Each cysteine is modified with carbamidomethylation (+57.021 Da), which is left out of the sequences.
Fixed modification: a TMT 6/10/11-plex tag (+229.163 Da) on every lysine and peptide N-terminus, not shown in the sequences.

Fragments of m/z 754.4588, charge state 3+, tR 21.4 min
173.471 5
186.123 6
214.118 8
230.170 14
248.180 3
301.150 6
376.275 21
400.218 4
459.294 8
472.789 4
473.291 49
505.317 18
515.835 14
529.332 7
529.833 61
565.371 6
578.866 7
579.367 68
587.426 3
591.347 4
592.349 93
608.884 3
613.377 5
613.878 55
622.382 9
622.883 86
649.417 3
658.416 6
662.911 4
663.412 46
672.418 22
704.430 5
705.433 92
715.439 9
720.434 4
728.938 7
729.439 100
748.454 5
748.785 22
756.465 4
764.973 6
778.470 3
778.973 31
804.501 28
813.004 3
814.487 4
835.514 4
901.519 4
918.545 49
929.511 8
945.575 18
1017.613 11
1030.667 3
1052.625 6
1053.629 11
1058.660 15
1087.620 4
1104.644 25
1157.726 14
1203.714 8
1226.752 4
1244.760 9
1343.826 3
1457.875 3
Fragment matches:
729.439  b10^2
592.349  y3
705.433  y4
622.883  b8^2
579.367  b7^2
529.833  b6^2
613.878  b8-18^2
918.545  y6
473.291  b5^2
663.412  b9-18^2
778.973  b11^2
804.501  y5
1104.644  y8
748.785  prec-17^3
672.418  b9^2
376.275  y1
505.317  y2
945.575  b5
1058.660  b6
230.170  intact tag
1157.726  b7
1017.613  y7
1244.760  b8
214.118  int. VN
1203.714  y9
301.150  int. SVN
186.123  int. VN-28
748.454  prec-18^3
901.519  y6-17
835.514  b12^2
400.218  int. VSVN
1087.620  y8-17
1226.752  b8-18
720.434  b10-18^2
1030.667  a6
1343.826  b9
1457.875  b10
587.426  b1
Best hit: KATGEIVSVNVISEK
ID confidence: secure
Could also be: none found
Precursor error: -2.9 ppm | Intensity explained: 87% | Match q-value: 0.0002 | From protein: 60S ribosomal protein L20 (CTHT_0056900, G0SCE2) | Protein's organism: Chaetomium thermophilum

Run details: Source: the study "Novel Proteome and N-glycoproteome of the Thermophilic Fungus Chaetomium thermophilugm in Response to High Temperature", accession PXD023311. In terms of species, the sample is from Thermochaetoides thermophila. Experimental condition: strain: CGMCC 3.17990; material: mycelium; medium: CCM medium; time: 3 days growth; temperature: 30, 50 and 55 °C mixed in one TMT set; fraction: 10. Digested with trypsin. MS2 spectra: HCD, acquired on Q Exactive Plus.